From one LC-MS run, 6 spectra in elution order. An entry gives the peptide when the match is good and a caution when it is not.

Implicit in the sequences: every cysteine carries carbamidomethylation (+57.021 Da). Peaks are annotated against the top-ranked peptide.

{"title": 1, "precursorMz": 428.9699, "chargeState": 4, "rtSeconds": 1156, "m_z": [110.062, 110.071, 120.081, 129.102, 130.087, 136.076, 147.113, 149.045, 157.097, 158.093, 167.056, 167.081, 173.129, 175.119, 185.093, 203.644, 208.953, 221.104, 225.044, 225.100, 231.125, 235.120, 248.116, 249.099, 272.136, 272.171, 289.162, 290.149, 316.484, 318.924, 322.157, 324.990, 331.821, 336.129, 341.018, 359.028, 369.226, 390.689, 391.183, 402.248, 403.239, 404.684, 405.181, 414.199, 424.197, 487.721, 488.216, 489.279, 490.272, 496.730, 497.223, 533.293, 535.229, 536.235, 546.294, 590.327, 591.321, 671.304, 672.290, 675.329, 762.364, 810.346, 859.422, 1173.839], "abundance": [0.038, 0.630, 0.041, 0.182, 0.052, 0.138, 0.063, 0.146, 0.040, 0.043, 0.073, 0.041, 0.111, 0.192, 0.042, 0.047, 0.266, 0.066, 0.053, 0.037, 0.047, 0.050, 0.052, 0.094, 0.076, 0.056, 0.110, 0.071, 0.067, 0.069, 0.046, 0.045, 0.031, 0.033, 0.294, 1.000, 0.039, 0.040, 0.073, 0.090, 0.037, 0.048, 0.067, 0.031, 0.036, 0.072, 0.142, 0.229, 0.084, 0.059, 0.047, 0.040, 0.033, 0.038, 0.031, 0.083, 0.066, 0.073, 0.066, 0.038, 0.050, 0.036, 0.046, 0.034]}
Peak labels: 110.071 -> immonium H | 158.093 -> y1-NH3+ | 175.119 -> y1+ | 248.116 -> b2-H2O+ | 249.099 -> b2-NH3+ | 272.136 -> y2-NH3+ | 289.162 -> y2+ | 336.129 -> b3-NH3+ | 402.248 -> y3+ | 404.684 -> b7-H2O++ | 405.181 -> b7-NH3++ | 424.197 -> b4+ | 489.279 -> y4+ | 496.730 -> b9-H2O++ | 497.223 -> b9-NH3++ | 535.229 -> b5-NH3+ | 590.327 -> y5+ | 671.304 -> b6-H2O+ | 672.290 -> b6-NH3+
Top hit: QHSAQHHPSITSLNR
Match confidence: 90%
Could also be: n/a
Bonds covered: 6 of 14
Species: Homo sapiens

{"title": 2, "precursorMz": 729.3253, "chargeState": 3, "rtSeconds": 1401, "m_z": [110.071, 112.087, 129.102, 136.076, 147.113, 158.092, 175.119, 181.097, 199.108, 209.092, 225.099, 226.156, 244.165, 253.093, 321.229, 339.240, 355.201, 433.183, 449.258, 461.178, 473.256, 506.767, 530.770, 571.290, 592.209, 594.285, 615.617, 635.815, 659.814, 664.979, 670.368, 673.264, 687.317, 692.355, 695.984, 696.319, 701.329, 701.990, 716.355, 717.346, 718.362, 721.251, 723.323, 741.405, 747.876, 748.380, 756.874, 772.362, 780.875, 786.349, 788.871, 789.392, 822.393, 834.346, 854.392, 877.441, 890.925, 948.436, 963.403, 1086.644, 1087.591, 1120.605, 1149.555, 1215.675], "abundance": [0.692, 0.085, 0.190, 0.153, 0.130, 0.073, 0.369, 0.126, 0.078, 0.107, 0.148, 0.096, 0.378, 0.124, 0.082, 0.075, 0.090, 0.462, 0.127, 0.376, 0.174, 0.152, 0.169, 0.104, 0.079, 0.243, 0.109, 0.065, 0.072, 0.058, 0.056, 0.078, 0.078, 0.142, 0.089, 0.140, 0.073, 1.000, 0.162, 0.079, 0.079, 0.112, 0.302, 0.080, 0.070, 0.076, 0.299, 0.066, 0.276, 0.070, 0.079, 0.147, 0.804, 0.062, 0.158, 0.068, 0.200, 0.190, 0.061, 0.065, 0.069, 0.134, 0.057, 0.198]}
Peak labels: 110.071 -> immonium H | 112.087 -> immonium R-NH3 | 158.092 -> y1-NH3+ | 175.119 -> y1+ | 199.108 -> a2+ | 209.092 -> b2-H2O+ | 461.178 -> b4-H2O+ | 473.256 -> y8++ | 530.770 -> y9++ | 615.617 -> y15+++ | 659.814 -> y11++ | 716.355 -> y12++ | 718.362 -> y6+ | 723.323 -> precursor-H2O+++ | 780.875 -> y13++ | 822.393 -> y14-CH4SO++ | 854.392 -> y14++
Top hit: EPDHM[+15.9949]ELEEDRAGQLNMR
Match confidence: 99%
Could also be: n/a
Bonds covered: 9 of 17
Species: Homo sapiens

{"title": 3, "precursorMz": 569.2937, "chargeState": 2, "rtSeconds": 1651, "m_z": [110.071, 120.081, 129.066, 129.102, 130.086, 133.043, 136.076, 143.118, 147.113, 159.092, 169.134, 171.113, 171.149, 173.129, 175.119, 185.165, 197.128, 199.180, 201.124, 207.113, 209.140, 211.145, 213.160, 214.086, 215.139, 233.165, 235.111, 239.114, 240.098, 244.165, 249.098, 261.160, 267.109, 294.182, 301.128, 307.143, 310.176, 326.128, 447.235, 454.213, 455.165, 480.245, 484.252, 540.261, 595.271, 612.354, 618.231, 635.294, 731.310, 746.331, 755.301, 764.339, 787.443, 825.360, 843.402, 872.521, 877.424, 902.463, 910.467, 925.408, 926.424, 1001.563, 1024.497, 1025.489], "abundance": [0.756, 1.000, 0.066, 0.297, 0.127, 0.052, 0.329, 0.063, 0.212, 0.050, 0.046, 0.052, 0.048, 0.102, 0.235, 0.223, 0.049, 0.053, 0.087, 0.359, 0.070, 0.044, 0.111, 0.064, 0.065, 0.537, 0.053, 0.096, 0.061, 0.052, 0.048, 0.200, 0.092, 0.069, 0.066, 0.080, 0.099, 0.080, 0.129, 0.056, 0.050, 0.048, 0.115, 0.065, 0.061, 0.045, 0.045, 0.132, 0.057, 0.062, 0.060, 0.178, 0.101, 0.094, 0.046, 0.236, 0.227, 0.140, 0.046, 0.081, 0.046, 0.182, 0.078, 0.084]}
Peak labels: 110.071 -> immonium H | 120.081 -> immonium F | 129.102 -> y1-H2O+ | 130.086 -> y1-NH3+ | 136.076 -> immonium Y | 147.113 -> y1+ | 233.165 -> a2+ | 261.160 -> b2+ | 301.128 -> int(HY) | 310.176 -> y2+ | 326.128 -> int(GMH) | 447.235 -> y3+ | 635.294 -> y5+ | 746.331 -> y6-H2O+ | 764.339 -> y6+ | 877.424 -> y7+ | 1024.497 -> y8+
Top hit: LFLEGMHYK
Match confidence: 99%
Could also be: n/a
Bonds covered: 7 of 8
Species: Homo sapiens

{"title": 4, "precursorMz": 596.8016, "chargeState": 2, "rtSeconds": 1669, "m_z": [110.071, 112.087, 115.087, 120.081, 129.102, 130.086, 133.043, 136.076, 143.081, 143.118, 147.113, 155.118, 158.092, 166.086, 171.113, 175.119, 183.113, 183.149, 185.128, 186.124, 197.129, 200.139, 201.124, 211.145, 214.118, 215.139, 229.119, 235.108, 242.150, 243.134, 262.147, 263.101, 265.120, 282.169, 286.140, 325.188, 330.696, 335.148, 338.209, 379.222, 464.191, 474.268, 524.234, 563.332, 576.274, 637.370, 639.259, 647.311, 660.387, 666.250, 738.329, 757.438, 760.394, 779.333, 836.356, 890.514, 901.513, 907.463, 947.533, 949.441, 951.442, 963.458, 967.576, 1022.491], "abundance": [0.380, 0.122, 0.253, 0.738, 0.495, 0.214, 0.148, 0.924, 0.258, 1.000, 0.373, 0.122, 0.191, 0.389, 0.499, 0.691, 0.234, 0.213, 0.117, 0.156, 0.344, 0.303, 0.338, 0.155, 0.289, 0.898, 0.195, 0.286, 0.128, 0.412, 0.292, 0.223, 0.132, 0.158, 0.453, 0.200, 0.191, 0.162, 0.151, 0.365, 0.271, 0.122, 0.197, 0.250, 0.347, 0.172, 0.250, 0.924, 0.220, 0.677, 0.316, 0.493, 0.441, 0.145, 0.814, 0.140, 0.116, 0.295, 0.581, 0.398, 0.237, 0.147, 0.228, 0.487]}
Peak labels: 112.087 -> immonium R-NH3 | 120.081 -> immonium F | 143.118 -> a2+ | 158.092 -> y1-NH3+ | 171.113 -> b2+ | 175.119 -> y1+ | 286.140 -> b3+ | 576.274 -> y5+ | 647.311 -> y6+ | 760.394 -> y7+ | 907.463 -> y8+ | 1022.491 -> y9+
Top hit: AVDFLAANESR
Match confidence: 99%
Could also be: n/a
Bonds covered: 6 of 10
Species: Homo sapiens

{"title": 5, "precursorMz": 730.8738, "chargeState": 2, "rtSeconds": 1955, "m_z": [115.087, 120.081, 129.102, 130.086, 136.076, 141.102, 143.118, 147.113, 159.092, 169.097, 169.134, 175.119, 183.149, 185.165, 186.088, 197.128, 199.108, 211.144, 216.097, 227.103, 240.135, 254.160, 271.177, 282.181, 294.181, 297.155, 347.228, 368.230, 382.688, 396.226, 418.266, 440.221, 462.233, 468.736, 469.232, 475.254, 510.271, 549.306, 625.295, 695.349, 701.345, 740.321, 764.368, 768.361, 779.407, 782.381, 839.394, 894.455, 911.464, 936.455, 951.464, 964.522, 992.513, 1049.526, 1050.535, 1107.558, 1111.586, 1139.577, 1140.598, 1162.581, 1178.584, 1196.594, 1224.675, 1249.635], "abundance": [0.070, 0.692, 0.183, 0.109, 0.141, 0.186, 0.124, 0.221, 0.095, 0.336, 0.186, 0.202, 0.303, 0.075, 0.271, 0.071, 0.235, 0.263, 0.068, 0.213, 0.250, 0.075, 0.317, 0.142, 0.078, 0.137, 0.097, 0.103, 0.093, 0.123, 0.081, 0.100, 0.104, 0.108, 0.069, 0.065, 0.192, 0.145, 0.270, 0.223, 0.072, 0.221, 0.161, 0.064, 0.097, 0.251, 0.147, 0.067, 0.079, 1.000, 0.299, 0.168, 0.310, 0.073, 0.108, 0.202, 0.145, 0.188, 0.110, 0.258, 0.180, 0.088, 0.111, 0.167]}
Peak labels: 129.102 -> y1-H2O+ | 130.086 -> y1-NH3+ | 136.076 -> immonium Y | 147.113 -> y1+ | 159.092 -> immonium W | 186.088 -> b3+ | 368.230 -> a5+ | 396.226 -> b5+ | 462.233 -> y3+ | 468.736 -> y7++ | 625.295 -> y4+ | 695.349 -> y12++ | 1162.581 -> y9+
Top hit: AGGLPEPTLYWEK
Match confidence: 99%
Could also be: n/a
Bonds covered: 8 of 12
Species: Homo sapiens

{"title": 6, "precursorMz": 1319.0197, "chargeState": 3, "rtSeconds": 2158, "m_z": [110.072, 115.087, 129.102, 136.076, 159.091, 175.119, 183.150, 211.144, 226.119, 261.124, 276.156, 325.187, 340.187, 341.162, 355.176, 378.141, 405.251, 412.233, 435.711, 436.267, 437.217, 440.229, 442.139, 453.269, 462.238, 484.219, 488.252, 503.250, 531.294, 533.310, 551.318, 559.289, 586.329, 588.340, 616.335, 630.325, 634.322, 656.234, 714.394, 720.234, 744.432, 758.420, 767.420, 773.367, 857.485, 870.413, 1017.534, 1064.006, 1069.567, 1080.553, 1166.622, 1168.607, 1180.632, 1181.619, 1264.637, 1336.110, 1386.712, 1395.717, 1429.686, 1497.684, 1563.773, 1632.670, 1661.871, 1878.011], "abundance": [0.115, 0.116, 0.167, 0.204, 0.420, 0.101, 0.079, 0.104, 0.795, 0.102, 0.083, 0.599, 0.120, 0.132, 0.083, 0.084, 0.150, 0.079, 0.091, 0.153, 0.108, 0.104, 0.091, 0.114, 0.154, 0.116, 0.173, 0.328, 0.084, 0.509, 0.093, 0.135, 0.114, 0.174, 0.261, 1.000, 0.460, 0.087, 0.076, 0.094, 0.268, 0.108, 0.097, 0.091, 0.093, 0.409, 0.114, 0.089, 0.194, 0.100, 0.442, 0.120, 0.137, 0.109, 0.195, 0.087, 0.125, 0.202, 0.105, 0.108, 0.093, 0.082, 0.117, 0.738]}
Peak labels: 136.076 -> immonium Y | 261.124 -> b2+ | 325.187 -> int(PQV) | 340.187 -> int(PLE) | 405.251 -> int(LPPP) | 437.217 -> int(PPNQ) | 453.269 -> int(PLEI) | 462.238 -> int(QVYA) | 488.252 -> int(PQVY) | 503.250 -> b4+ | 533.310 -> int(PPPLQ) | 559.289 -> int(PQVYA) | 588.340 -> a5+ | 616.335 -> b5+ | 634.322 -> y6+ | 744.432 -> b6+ | 758.420 -> b14-NH3++ | 1069.567 -> y10+ | 1166.622 -> y11+ | 1180.632 -> b10+ | 1386.712 -> b25-NH3++ | 1661.871 -> y31-NH3++
Top hit: YPLEIKPPNQPLAAIDSENVENDKLPPPLQPQVYAG
Match confidence: 60%
Could also be: other - 40%

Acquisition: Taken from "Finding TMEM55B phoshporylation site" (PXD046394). Species of origin: Homo sapiens. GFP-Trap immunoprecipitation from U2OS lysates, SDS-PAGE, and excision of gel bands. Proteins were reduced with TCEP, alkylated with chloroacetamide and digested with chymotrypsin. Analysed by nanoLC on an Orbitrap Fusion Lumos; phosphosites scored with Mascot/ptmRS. Sample conditions: strain: U2OS; material: cells; genotype: TMEM55B wild type-GFP expression (adenovirus); treatment: sodium arsenite; dose: 300 µM; time: 2 h; extract: GFP pull-down, gel band, chymotrypsin digest. MS2 spectra: HCD, acquired on Orbitrap Fusion Lumos.